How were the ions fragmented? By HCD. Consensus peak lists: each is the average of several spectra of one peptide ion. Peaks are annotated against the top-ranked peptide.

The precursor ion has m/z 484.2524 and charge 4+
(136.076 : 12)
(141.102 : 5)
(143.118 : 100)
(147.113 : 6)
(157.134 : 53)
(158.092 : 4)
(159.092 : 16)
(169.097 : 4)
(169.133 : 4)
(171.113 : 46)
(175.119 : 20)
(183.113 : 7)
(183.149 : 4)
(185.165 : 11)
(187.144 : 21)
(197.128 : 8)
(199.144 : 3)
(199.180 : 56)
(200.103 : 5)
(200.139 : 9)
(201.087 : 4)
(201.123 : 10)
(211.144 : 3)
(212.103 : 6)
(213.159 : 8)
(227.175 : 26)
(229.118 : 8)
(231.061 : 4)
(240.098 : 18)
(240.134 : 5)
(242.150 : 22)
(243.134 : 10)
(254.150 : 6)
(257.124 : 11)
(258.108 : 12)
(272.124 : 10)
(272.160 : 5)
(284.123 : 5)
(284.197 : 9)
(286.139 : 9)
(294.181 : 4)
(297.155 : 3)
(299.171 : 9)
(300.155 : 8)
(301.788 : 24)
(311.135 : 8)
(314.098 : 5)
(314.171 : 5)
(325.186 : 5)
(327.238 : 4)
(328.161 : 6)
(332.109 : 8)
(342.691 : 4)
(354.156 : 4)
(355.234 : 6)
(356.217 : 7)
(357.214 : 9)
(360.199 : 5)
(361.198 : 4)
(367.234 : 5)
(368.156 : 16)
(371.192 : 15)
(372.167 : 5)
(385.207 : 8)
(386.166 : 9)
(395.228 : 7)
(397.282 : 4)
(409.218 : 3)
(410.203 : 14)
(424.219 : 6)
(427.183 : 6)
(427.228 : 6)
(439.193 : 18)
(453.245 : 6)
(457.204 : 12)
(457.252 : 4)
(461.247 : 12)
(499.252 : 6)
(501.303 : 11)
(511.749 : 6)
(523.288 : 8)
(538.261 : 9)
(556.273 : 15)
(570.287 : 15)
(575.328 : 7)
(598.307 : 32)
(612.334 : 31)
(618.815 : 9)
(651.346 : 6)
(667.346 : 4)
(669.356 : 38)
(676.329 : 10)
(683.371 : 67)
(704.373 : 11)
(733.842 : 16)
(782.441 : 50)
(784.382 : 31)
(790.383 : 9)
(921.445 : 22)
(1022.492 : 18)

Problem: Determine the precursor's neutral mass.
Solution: Subtract 1.00728 from the m/z and multiply the result by 4: 1932.980 Da.

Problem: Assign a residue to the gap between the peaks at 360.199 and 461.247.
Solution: The spacing of 101.048 matches threonine (T), whose residue mass is 101.048.

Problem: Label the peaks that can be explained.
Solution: 143.118 (a2), 158.092 (y1-NH3), 159.092 (W immonium), 171.113 (b2), 175.119 (y1), 242.150 (b3), 314.098 (int(DDT-H2O)), 327.238 (a4), 332.109 (int(DDT)), 355.234 (b4), 360.199 (y3), 453.245 (int(TLTH)), 461.247 (y4), 511.749 (y8^2+), 598.307 (y5), 618.815 (y10^2+), 676.329 (y11^2+), 733.842 (y12^2+), 784.382 (y6), 790.383 (y13^2+), 921.445 (y7), 1022.492 (y8)

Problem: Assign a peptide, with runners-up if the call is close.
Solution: GLALLDDTLTHWHTNAR [high]

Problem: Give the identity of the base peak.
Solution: Ion a2 is the peak at m/z 143.118: the first 2 residues (GL), charge 1+, minus CO.

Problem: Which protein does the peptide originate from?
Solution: Uncharacterized protein YbaP (ybaP, P77301), residues 175 to 191.

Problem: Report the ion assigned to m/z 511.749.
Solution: The signal at m/z 511.749 corresponds to y8^2+, namely the last 8 residues (THWHTNAR), charge 2+.